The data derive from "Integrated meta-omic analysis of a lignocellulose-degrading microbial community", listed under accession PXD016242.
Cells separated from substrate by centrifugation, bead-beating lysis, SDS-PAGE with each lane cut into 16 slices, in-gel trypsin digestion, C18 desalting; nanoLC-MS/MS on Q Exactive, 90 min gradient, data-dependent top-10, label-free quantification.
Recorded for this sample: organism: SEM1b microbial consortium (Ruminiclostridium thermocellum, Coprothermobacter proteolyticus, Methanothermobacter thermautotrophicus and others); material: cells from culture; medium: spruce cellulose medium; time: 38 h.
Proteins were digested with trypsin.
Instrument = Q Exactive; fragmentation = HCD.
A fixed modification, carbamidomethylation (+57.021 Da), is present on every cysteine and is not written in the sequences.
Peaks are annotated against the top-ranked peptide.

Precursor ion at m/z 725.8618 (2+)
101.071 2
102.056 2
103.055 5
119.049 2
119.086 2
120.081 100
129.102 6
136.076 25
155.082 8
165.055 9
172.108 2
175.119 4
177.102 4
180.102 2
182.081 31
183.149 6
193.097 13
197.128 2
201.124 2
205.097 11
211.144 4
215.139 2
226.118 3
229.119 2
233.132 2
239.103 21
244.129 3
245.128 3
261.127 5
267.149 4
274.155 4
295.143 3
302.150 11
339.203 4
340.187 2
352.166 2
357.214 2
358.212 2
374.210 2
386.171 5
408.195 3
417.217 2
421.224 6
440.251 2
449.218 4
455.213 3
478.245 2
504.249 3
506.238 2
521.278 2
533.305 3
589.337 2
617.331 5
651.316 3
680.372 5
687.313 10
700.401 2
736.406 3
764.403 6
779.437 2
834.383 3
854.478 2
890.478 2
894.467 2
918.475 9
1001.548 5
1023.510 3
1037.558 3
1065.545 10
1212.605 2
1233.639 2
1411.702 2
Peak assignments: imm F = 120.081; y1 = 182.081; imm Y = 136.076; y2 = 239.103; GF internal = 205.097; FPG internal = 302.150; y6 = 687.313; b9 = 1065.545; b8 = 918.475; PG internal = 155.082; b6 = 764.403; IM[Oxidation] internal = 261.127; b9-CH4SO = 1001.548; b5 = 617.331; y3 = 386.171; GF-CO internal = 177.102; b3-H2O = 339.203; FPGF internal = 449.218; FF-CO internal = 267.149; b4 = 504.249; y7 = 834.383; M[Oxidation]IF internal = 408.195; FF internal = 295.143; b2-H2O = 226.118; b2 = 244.129; FP internal = 245.128; a6 = 736.406; b3-NH3 = 340.187; b4-CH4SO = 440.251; b6-CH4SO = 700.401; b3 = 357.214; a5 = 589.337; IM[Oxidation]I internal = 374.210; a8 = 890.478; IFP internal = 358.212; b10 = 1212.605; b8-CH4SO = 854.478; GFF internal = 352.166; PGFFG internal = 506.238; IM[Oxidation]-CO internal = 233.132; IM[Oxidation]IF internal = 521.278
First choice: DKIM[Oxidation]IFPGFFGY (firm)
Intensity explained: 75% | Backbone bonds with an ion: 9 of 11 | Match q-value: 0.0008 | Protein match: Aspartokinase (Cthe_1375, A3DF78)